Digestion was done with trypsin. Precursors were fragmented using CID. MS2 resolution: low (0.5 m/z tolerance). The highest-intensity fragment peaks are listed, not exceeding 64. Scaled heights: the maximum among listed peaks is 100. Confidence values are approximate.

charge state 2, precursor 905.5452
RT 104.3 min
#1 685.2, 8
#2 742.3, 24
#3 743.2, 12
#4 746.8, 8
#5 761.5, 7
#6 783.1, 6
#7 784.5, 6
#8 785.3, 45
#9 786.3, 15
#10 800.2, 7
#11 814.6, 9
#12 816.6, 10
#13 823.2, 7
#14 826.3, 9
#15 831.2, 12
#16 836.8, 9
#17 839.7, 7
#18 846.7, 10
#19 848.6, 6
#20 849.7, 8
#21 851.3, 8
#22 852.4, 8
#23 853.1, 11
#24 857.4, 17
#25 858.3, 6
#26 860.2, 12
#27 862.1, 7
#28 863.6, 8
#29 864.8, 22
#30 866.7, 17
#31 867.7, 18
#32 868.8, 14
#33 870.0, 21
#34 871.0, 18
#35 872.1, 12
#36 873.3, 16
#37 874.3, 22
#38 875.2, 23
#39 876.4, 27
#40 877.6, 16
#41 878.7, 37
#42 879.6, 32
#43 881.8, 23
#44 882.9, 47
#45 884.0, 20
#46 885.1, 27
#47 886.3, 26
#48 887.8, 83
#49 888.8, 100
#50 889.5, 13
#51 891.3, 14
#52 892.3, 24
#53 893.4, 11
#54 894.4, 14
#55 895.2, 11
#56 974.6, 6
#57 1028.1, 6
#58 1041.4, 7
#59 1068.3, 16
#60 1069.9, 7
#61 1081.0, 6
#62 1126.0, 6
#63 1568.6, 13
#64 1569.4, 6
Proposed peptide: LKIRLNEEEVAIAAIK (0.30); alternatively IQPVFVVDVAGAIVAALK (0.25)
The fragments do not clearly separate these candidates.
Interpreted peaks (first sequence):
ion	m/z
y14^2	785.3
y8	814.6
a7	839.7
b7-H2O	849.7
b7	867.7